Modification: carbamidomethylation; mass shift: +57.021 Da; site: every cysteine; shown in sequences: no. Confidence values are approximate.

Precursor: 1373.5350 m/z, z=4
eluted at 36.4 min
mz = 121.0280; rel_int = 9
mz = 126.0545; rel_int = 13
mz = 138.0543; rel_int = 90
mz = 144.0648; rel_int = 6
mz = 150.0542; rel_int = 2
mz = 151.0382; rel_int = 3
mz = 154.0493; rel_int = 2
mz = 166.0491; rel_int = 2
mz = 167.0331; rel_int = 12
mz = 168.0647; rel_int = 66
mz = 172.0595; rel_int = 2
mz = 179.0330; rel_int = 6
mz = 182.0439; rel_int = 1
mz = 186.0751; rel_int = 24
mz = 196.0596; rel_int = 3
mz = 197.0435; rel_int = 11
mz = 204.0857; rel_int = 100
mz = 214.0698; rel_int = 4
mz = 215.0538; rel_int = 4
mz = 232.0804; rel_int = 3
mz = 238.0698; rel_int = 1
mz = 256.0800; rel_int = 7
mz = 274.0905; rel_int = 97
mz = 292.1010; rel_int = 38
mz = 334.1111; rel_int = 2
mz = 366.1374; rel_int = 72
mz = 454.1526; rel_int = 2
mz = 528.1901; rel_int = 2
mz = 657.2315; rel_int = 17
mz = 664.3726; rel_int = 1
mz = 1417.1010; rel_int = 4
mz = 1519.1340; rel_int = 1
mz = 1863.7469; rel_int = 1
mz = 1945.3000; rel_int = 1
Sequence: no confident match
Observed mass: 5490.111 Da

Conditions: The biological material was derived from Equus caballus. Experimental condition: material: pregnant mare serum gonadotropin product; product: company B. The digest was prepared with trypsin. The experiment used Q Exactive as its mass spectrometer.